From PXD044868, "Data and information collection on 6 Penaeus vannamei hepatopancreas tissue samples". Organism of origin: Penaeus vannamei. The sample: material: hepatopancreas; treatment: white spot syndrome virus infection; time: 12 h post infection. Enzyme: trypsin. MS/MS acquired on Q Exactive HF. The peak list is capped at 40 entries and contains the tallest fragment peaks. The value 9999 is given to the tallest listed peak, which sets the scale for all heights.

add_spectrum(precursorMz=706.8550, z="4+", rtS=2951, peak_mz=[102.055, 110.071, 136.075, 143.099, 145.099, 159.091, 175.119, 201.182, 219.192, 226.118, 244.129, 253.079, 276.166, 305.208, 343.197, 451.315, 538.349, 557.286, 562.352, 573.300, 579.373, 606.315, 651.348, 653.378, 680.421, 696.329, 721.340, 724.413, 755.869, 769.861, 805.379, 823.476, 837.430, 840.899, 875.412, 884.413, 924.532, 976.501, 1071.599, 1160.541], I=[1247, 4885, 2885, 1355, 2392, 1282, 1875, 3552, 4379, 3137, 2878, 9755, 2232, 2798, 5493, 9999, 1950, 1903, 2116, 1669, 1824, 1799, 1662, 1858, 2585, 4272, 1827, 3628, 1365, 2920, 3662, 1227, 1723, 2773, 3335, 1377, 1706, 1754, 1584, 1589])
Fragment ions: 451.315 [y1], 579.373 [y2], 680.421 [y3], 606.315 [b2], 721.340 [b3], 976.501 [b6], 557.286 [b7++], 696.329 [b9++], 769.861 [b10++], 805.379 [b11++], 840.899 [b12++], 884.413 [b13++], 562.352 [y2-NH3], 875.412 [b13-H2O++], 102.055 [imm E], 110.071 [imm H], 136.075 [imm Y], 159.091 [imm W], 305.208 [cleaved tag]
Interpretation: [+304.2054]-WDN[+0.9840]GVVHYDFAASFTETQK[+304.2054] - firm, 98%
Modifications: an iTRAQ 8-plex tag on the N-terminus, deamidation on N3 and an iTRAQ 8-plex tag on K19; Calculated mass: 2823.3965 Da; Precursor mass error: -2.0 ppm; Intensity explained: 49%; Bond coverage: 12 of 18; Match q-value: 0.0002; Taxon: Penaeus vannamei; Precursor neutral mass: 2823.391 Da